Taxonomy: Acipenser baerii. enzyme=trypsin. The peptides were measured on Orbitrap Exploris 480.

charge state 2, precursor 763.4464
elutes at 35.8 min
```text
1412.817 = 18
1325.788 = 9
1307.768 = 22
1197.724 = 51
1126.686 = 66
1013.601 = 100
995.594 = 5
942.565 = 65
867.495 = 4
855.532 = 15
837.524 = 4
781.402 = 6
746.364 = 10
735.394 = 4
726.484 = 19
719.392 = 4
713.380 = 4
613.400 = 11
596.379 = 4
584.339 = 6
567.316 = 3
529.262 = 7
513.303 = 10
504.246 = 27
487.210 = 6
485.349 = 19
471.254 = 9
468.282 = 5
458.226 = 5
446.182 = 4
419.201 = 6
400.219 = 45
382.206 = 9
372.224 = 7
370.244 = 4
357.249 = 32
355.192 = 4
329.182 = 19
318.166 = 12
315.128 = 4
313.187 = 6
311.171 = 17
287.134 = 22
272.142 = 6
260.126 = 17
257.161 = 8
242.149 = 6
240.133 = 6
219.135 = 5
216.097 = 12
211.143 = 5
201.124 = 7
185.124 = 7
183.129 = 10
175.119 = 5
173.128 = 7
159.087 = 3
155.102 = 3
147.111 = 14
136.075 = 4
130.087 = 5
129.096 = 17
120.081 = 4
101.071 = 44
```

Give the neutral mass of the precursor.
Result 1524.878 Da; calc: (m/z − 1.00728) × 2.

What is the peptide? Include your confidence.
LSQALASQ(deam)LQKPIK
ID confidence: confident

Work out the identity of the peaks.
immonium Q 101.07; y1-NH3 130.09; y1 147.11; a2 173.13; b2 201.12; internal PI 211.14; internal SQ 216.10; internal LQ 242.15; internal QK 257.16; internal SQA 287.13; b3-H2O 311.17; internal QAL 313.19; b3 329.18; y3 357.25; internal LQK 370.24; a4 372.22; b4-H2O 382.21; b4 400.22; internal SQ(deam)LQ 458.23; y4 485.35; b5 513.30; b6-NH3 567.32; b6 584.34; y5-NH3 596.38; y5 613.40; y6 726.48; y7 855.53; y8 942.57; y9-H2O 995.59; y9 1013.60; y10 1126.69; y11 1197.72; y12-H2O 1307.77; y12 1325.79; y13 1412.82

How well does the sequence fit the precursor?
The error is -6.1 ppm, given a calculated m/z of 763.4510.

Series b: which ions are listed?
b2, b3, b4, b5 and b6.

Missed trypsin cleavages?
Zero.